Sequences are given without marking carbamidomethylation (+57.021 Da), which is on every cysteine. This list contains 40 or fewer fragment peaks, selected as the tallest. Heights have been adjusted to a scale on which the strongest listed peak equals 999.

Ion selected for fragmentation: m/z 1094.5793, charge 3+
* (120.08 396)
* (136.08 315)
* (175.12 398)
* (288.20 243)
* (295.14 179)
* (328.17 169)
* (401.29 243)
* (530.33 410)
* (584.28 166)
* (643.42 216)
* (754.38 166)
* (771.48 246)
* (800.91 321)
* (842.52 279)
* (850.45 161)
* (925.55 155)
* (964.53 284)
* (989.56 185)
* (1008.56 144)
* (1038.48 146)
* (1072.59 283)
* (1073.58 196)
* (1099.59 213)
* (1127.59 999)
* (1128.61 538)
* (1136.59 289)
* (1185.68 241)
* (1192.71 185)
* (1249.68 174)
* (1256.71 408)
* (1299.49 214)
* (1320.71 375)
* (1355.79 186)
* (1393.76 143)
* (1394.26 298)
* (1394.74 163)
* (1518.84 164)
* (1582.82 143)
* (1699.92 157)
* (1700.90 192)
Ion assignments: 175.12 y1 +R, 288.20 y2 +L, 401.29 y3 +I, 530.33 y4 +E, 643.42 y5 +I, 771.48 y6 +Q, 842.52 y7 +A, 989.56 y8 +M[Oxidation], 1136.59 y9 +M[Oxidation], 1249.68 y10 +L, 1320.71 y11 +A, 1582.82 y13 +YV, 584.28 b6, 754.38 b8 +LG, 964.53 b10 +PL, 1127.59 b11 +Y, 800.91 b16^2, 850.45 b17^2 +V, 1073.58 b21^2, 925.55 y8-CH4SO, 1072.59 y9-CH4SO, 1185.68 y10-CH4SO, 1256.71 y11-CH4SO, 1355.79 y12-CH4SO, 1518.84 y13-CH4SO, 120.08 imm. F, 136.08 imm. Y
Matches: {"SRPAGDLGPLYPFTAGVYVALM[Oxidation]M[Oxidation]AQIEILR": "secure, 99%"}
Mods: oxidation on M22 and oxidation on M23
Molecular formula: C149H237N37O42S2
Calculated mass: 3280.6988 Da
Bonds covered: 17 of 29
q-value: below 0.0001
Taxon: Arabidopsis thaliana
Precursor neutral mass: 3280.716 Da

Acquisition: Taxonomy: Arabidopsis thaliana. Experimental condition: strain: Col-0; genotype: wild type; material: seedlings (cotyledons); treatment: none (no lincomycin); time: 6 days after sowing; extract: soluble protein fraction. Cleaved with trypsin. Acquisition was done on Q Exactive.